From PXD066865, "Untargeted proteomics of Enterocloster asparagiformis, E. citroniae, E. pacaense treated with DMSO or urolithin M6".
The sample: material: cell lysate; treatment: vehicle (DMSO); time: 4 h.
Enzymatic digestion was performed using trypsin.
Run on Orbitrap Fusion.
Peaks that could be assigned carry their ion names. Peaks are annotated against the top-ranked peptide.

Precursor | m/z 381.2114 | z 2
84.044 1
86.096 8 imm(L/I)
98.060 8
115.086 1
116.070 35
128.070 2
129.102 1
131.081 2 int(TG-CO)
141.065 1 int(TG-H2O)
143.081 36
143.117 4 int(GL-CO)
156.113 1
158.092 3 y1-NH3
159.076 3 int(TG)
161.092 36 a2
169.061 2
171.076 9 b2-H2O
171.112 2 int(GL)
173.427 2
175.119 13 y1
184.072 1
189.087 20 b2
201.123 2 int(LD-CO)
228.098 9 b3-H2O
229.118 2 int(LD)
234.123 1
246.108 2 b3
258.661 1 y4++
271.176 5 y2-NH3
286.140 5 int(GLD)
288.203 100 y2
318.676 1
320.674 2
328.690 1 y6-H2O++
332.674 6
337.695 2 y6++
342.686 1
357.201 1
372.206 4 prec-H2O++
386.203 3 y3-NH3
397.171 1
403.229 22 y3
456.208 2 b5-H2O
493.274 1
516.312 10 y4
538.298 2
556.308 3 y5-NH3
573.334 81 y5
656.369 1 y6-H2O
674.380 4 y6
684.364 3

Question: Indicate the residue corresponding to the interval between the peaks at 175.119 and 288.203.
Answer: The separation is 113.084, consistent with leucine or isoleucine (L/I) at residue mass 113.084.

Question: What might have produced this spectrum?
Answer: STGLDLR
Probability correct: 0.99

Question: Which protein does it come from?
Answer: Carbohydrate diacid regulator (ABID13_000391, A0A3E2V2S2, Enterocloster citroniae), residues 330 to 336; the same sequence is also encoded elsewhere (other genes: 2).